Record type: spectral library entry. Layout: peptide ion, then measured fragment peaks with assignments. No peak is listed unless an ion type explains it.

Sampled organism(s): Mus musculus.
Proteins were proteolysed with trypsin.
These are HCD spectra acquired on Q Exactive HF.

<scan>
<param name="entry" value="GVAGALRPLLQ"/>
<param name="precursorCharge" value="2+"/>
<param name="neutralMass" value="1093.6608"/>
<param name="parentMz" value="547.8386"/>
<mass_to_charge>129.066 129.102 130.050 143.118 147.076 157.097 171.113 183.149 211.145 228.135 243.135 260.161 324.227 470.298 625.376 626.396 739.483 810.526 867.540 920.609 938.577 948.596</mass_to_charge>
<ab>112 1000 292 82 306 267 51 89 119 90 63 121 61 108 65 154 263 115 281 81 340 89</ab>
<annotation>"y1-18" "a2" "y1-17" "internal VA-28" "y1" "b2" "internal VA" "internal PL-28" "internal PL" "b3" "y2-17" "y2" "internal PLL" "y4" "b7" "y5" "y6" "y7" "y8" "a10" "y9" "b10"</annotation>
</scan>
Conf.: 0.99

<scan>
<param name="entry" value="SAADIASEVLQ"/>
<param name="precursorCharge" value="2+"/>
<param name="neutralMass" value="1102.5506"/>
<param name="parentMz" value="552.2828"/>
<mass_to_charge>130.050 131.081 147.076 159.076 185.165 187.071 199.072 201.124 213.160 217.081 229.118 230.113 242.149 243.133 254.149 258.108 260.160 270.108 272.160 288.119 298.140 300.156 316.150 327.131 345.140 371.193 387.186 430.228 440.215 458.224 511.252 529.261 727.326</mass_to_charge>
<ab>785 251 1000 257 68 43 45 111 45 91 61 88 49 110 33 46 362 56 34 65 34 60 123 78 236 33 87 48 109 84 46 51 58</ab>
<annotation>"y1-17" "a2" "y1" "b2" "internal VL-28" "internal AD" "internal SE-18" "internal DI-28" "internal VL" "internal SE" "internal DI" "b3" "y2-18" "y2-17" "internal IAS-18" "internal AAD" "y2" "internal ASE-18" "internal IAS" "internal ASE" "internal SEV-18" "internal ADI" "internal SEV" "b4-18" "b4" "internal AADI" "internal DIAS" "a5" "b5-18" "b5" "b6-18" "b6" "b8-18"</annotation>
</scan>
Conf.: 0.99

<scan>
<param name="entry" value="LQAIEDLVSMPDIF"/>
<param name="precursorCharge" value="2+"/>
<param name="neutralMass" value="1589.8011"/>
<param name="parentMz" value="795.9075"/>
<mass_to_charge>120.081 166.086 242.150 279.170 313.187 326.171 344.126 358.161 426.269 429.201 491.251 670.339 783.424</mass_to_charge>
<ab>467 186 368 302 425 1000 115 144 95 110 550 215 148</ab>
<annotation>"immonium F" "y1" "b2" "y2" "b3" "internal PDI" "internal MPD" "internal IED" "b4" "internal AIED" "y4" "b6" "b7"</annotation>
</scan>
Conf.: 0.99

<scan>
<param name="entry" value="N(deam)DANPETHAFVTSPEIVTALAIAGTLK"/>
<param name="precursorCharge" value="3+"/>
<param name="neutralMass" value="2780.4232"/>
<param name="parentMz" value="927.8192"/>
<mass_to_charge>120.081 129.102 130.086 147.113 157.097 185.091 199.108 201.123 227.103 231.062 302.098 314.134 340.187 416.142 418.264 489.303 602.387 673.425 786.511 857.543 958.592 1057.660 1098.455 1197.524</mass_to_charge>
<ab>604 345 137 339 113 164 227 114 1000 189 155 226 386 161 261 332 285 371 385 332 492 238 190 327</ab>
<annotation>"immonium F" "y1-18" "y1-17" "y1" "internal SP-28" "internal SP" "internal PE-28" "y4-17^2" "internal PE" "b2" "b3" "internal SPE" "internal PEI" "b4" "y4" "y5" "y6" "y7" "y8" "y9" "y10" "y11" "b10" "b11"</annotation>
</scan>
Conf.: 0.98